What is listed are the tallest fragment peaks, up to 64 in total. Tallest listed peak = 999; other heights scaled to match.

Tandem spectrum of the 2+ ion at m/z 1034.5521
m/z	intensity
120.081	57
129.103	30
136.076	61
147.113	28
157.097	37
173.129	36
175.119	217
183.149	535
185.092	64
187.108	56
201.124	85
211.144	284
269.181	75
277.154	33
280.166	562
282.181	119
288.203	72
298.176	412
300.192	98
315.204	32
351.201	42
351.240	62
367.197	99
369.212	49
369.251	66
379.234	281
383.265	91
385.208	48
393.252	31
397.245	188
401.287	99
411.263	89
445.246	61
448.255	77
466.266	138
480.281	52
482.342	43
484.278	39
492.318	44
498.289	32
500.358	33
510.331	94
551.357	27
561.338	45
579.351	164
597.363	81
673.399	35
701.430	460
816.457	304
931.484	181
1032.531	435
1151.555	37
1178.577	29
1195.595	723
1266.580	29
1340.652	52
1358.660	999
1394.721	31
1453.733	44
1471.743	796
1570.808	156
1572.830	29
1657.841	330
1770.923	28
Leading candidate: LSPISVLYYTDDSNVILR
Chance of being right: 99%
Competing matches: nothing close
Formula: C94H150N22O30
Backbone bonds with an ion: 15 of 17
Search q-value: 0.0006
Source protein: Protein 60A (LOC126910825, A0A2H1WH31)
Residues: 387-404
Species: Spodoptera frugiperda
Order not fixed by the main ion series: L1-S2, S13-N14
Fragment ions:
120.081	57	none
129.103	30	none
136.076	61	imm Y
147.113	28	none
157.097	37	int. SP-CO
173.129	36	a2
175.119	217	y1
183.149	535	int. PI-CO
185.092	64	int. SP
187.108	56	int. SV
201.124	85	b2
211.144	284	int. PI
269.181	75	none
277.154	33	int. LY
280.166	562	b3-H2O
282.181	119	int. ISV-H2O
288.203	72	y2
298.176	412	b3
300.192	98	int. ISV
315.204	32	none
351.201	42	none
351.240	62	none
367.197	99	none
369.212	49	none
369.251	66	none
379.234	281	none
383.265	91	a4
385.208	48	int. SPIS
393.252	31	b4-H2O
397.245	188	int. PISV
401.287	99	y3
411.263	89	b4
445.246	61	none
448.255	77	none
466.266	138	none
480.281	52	b5-H2O
482.342	43	y4-H2O
484.278	39	none
492.318	44	none
498.289	32	b5
500.358	33	y4
510.331	94	int. PISVL
551.357	27	none
561.338	45	none
579.351	164	b6-H2O
597.363	81	b6
673.399	35	none
701.430	460	y6
816.457	304	y7
931.484	181	y8
1032.531	435	y9
1151.555	37	none
1178.577	29	y10-NH3
1195.595	723	y10
1266.580	29	none
1340.652	52	y11-H2O
1358.660	999	y11
1394.721	31	none
1453.733	44	y12-H2O
1471.743	796	y12
1570.808	156	y13
1572.830	29	none
1657.841	330	y14
1770.923	28	y15

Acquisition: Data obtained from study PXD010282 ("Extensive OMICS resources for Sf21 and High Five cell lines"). Organisms in this study: Spodoptera frugiperda and Trichoplusia ni. The protein sample was treated with trypsin for digestion. Fragment peaks have been charge-reduced to 1+ wherever their charge could be determined.